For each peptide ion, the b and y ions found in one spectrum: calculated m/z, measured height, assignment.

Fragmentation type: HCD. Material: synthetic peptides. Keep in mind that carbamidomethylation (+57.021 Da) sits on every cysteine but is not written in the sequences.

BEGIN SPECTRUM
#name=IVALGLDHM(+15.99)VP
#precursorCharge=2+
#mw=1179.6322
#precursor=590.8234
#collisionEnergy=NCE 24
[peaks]
(968.487 100) <y9>;
(1065.576 83) <b10>;
(213.160 75) <b2>;
(116.071 59) <y1>;
(784.366 55) <y7>;
(284.197 48) <b3>;
(897.450 39) <y8>;
(483.758 29) <b9++>;
(966.508 22) <b9>;
(533.292 17) <b10++>
END SPECTRUM

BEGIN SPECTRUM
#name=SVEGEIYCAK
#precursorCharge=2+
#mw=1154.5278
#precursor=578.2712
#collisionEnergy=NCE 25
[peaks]
(969.435 100) <y8>;
(187.108 66) <b2>;
(840.392 56) <y7>;
(541.244 41) <y4>;
(654.328 21) <y5>;
(378.181 16) <y3>;
(316.150 12) <b3>;
(783.371 10) <y6>;
(485.221 8) <y8++>;
(218.150 6) <y2>;
(502.214 4) <b5>;
(147.113 4) <y1>;
(534.755 2) <y9++>;
(373.172 2) <b4>;
(615.298 2) <b6>;
(327.668 1) <y5++>;
(938.392 1) <b8>;
(1068.503 1) <y9>;
(392.189 1) <y6++>;
(778.362 1) <b7>;
(1009.430 1) <b9>
END SPECTRUM

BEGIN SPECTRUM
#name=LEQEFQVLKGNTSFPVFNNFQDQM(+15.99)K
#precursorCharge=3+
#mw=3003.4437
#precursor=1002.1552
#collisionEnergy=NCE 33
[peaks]
(1187.515 100) <y9>;
(537.234 87) <y4>;
(1383.636 85) <y11>;
(371.193 78) <b3>;
(243.134 77) <b2>;
(500.235 73) <b4>;
(1040.447 61) <y8>;
(874.430 61) <b7>;
(647.304 59) <b5>;
(812.361 58) <y6>;
(294.148 58) <y2>;
(665.292 50) <y5>;
(692.322 43) <y11++>;
(775.362 43) <b6>;
(926.404 40) <y7>;
(422.207 36) <y3>;
(147.113 33) <y1>;
(987.515 27) <b8>;
(945.428 17) <y16++>;
(811.415 10) <b14++>;
(1474.754 10) <b13>;
(1172.631 8) <b10>
END SPECTRUM

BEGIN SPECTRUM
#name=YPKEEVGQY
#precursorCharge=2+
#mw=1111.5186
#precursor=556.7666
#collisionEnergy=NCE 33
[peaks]
(182.081 100) <y1>;
(746.372 50) <b6>;
(803.393 36) <b7>;
(647.304 33) <b5>;
(931.452 27) <b8>;
(949.463 15) <y8>;
(261.123 13) <b2>;
(518.261 13) <b4>;
(466.230 11) <y4>;
(852.410 11) <y7>;
(389.218 11) <b3>;
(475.235 7) <y8++>;
(402.200 5) <b7++>;
(310.140 4) <y2>;
(367.161 3) <y3>;
(373.690 3) <b6++>;
(595.272 2) <y5>;
(324.155 2) <b5++>
END SPECTRUM

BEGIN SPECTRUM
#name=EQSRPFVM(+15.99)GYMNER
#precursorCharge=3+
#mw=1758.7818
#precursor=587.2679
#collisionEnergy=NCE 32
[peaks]
(769.330 100) <y6>;
(549.245 63) <y4>;
(751.848 54) <y12++>;
(175.119 32) <y1>;
(418.204 25) <y3>;
(916.365 24) <y7>;
(712.308 19) <y5>;
(745.363 14) <b6>;
(844.431 13) <b7>;
(304.162 11) <y2>;
(345.140 8) <b3>;
(815.877 7) <y13++>;
(708.332 6) <y11++>;
(258.108 4) <b2>;
(630.281 4) <y10++>;
(458.686 4) <y7++>;
(598.294 4) <b5>
END SPECTRUM

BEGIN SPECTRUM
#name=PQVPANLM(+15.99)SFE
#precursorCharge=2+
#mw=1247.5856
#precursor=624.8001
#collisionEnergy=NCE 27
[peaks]
(325.187 100) <b3>;
(226.119 61) <b2>;
(720.404 50) <b7>;
(607.320 40) <b6>;
(295.129 36) <y2>;
(924.413 35) <y8>;
(148.060 28) <y1>;
(954.471 25) <b9>;
(867.439 24) <b8>;
(382.161 16) <y3>;
(529.196 12) <y4>;
(493.277 12) <b5>;
(642.280 7) <y5>;
(756.323 3) <y6>;
(1101.540 3) <b10>;
(422.240 2) <b4>
END SPECTRUM

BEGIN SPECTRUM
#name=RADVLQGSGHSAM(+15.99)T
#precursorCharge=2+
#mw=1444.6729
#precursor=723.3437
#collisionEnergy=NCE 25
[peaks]
(663.815 100) <b13++>;
(590.297 33) <b12++>;
(1021.517 26) <b10>;
(683.383 22) <b6>;
(554.778 22) <b11++>;
(763.304 18) <y8>;
(267.101 16) <y2>;
(343.172 15) <b3>;
(1179.587 12) <b12>;
(511.262 9) <b10++>;
(425.170 9) <y4>;
(1108.549 8) <b11>;
(1103.515 8) <y11>;
(338.138 8) <y3>;
(555.325 8) <b5>;
(442.241 7) <b4>;
(827.437 7) <b8>;
(619.250 6) <y6>;
(884.458 6) <b9>;
(1004.447 6) <y10>;
(562.229 3) <y5>;
(706.282 3) <y7>;
(891.362 3) <y9>;
(740.405 2) <b7>;
(1218.542 2) <y12>
END SPECTRUM

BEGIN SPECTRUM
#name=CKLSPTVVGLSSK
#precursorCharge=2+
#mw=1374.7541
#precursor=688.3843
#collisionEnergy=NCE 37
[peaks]
(491.282 100) <y5>;
(887.520 89) <y9>;
(289.133 88) <b2>;
(402.217 85) <b3>;
(147.113 82) <y1>;
(590.351 77) <y6>;
(974.552 75) <y10>;
(321.177 56) <y3>;
(234.145 49) <y2>;
(1087.636 31) <y11>;
(489.249 26) <b4>;
(689.419 22) <y7>;
(434.261 21) <y4>;
(786.418 12) <b7>;
(790.467 10) <y8>;
(608.369 9) <y12++>;
(942.508 9) <b9>;
(443.247 6) <b8++>
END SPECTRUM

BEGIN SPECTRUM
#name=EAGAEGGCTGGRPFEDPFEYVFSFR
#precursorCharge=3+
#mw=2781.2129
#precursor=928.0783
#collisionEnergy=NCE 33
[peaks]
(1191.583 100) <y9>;
(1163.023 86) <y20++>;
(1227.545 46) <y21++>;
(258.108 34) <b3>;
(818.420 33) <y6>;
(175.119 26) <y1>;
(1025.987 26) <y17++>;
(947.462 25) <y7>;
(975.463 24) <y16++>;
(1291.574 21) <y23++>;
(655.356 19) <y5>;
(1106.002 19) <y18++>;
(201.087 17) <b2>;
(556.288 16) <y4>;
(1094.531 14) <y8>;
(1306.610 13) <y10>;
(329.146 11) <b4>;
(946.952 10) <y15++>;
(918.441 8) <y14++>;
(596.295 7) <y9++>
END SPECTRUM

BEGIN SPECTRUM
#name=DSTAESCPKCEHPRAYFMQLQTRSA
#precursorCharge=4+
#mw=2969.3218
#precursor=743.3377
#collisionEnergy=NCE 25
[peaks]
(889.746 100) <y22+++>;
(923.428 90) <y23+++>;
(562.294 58) <y5>;
(866.067 55) <y21+++>;
(675.378 47) <y6>;
(765.991 44) <b19+++>;
(823.052 40) <y20+++>;
(434.236 29) <y4>;
(203.066 21) <b2>;
(803.437 20) <y7>;
(794.042 16) <y19+++>;
(1148.483 15) <b19++>;
(1018.933 13) <b17++>;
(740.698 11) <y18+++>;
(723.305 11) <b18+++>;
(853.433 10) <y14++>;
(679.625 10) <b17+++>;
(803.686 9) <b20+++>;
(846.372 8) <b21+++>;
(338.193 8) <y6++>;
(1110.544 8) <y18++>;
(304.114 7) <b3>;
(701.772 7) <b12++>;
(784.904 6) <y13++>;
(333.188 5) <y3>;
(177.087 5) <y2>;
(375.151 4) <b4>;
(402.222 4) <y7++>
END SPECTRUM

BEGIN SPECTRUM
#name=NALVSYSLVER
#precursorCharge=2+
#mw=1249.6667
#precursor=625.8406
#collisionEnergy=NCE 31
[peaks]
(853.441 100) <y7>;
(299.171 83) <b3>;
(952.510 70) <y8>;
(766.409 44) <y6>;
(186.087 38) <b2>;
(603.346 21) <y5>;
(1065.594 20) <y9>;
(175.119 13) <y1>;
(398.240 8) <b4>;
(516.314 5) <y4>;
(403.230 3) <y3>;
(304.162 3) <y2>;
(485.272 2) <b5>;
(533.301 1) <y9++>
END SPECTRUM

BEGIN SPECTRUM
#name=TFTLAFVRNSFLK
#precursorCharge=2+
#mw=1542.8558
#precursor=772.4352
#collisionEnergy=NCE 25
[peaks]
(1397.758 100) <b12>;
(147.113 100) <y1>;
(1081.615 90) <y9>;
(648.377 87) <y11++>;
(1284.674 77) <b11>;
(764.441 70) <y6>;
(1010.578 68) <y8>;
(260.197 63) <y2>;
(249.123 56) <b2>;
(350.171 50) <b3>;
(1295.747 44) <y11>;
(863.510 29) <y7>;
(597.853 29) <y10++>;
(1137.605 28) <b10>;
(463.255 21) <b4>;
(569.306 18) <b10++>;
(936.530 17) <b8>
END SPECTRUM

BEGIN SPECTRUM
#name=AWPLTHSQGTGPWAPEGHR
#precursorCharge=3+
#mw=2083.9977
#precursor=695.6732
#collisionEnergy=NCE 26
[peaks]
(914.448 100) <y17++>;
(595.295 41) <y5>;
(258.124 26) <b2>;
(666.332 12) <y6>;
(298.151 11) <y5++>;
(475.236 10) <y8++>;
(617.304 10) <b12++>;
(690.326 9) <y13++>;
(809.379 7) <y15++>;
(503.746 5) <y9++>;
(949.464 4) <y8>;
(852.411 4) <y7>;
(333.670 3) <y6++>;
(865.922 3) <y16++>;
(758.856 3) <y14++>;
(175.119 3) <y1>;
(582.781 3) <y11++>;
(1233.601 3) <b12>;
(1136.548 3) <b11>;
(710.344 3) <b13++>;
(745.862 2) <b14++>;
(1079.527 2) <b10>;
(498.242 1) <y4>;
(793.399 1) <b7>;
(1164.554 1) <y11>;
(369.199 1) <y3>;
(1006.485 1) <y9>;
(554.270 1) <y10++>;
(355.176 1) <b3>
END SPECTRUM

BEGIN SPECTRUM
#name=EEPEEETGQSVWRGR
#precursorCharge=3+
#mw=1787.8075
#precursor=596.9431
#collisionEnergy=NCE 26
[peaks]
(765.868 100) <y13++>;
(652.821 36) <y11++>;
(588.299 22) <y10++>;
(717.342 22) <y12++>;
(523.778 15) <y9++>;
(259.092 11) <b2>;
(473.254 7) <y8++>;
(356.145 6) <b3>;
(485.188 2) <b4>;
(380.714 1) <y6++>;
(175.119 1) <y1>;
(830.390 1) <y14++>;
(444.744 1) <y7++>
END SPECTRUM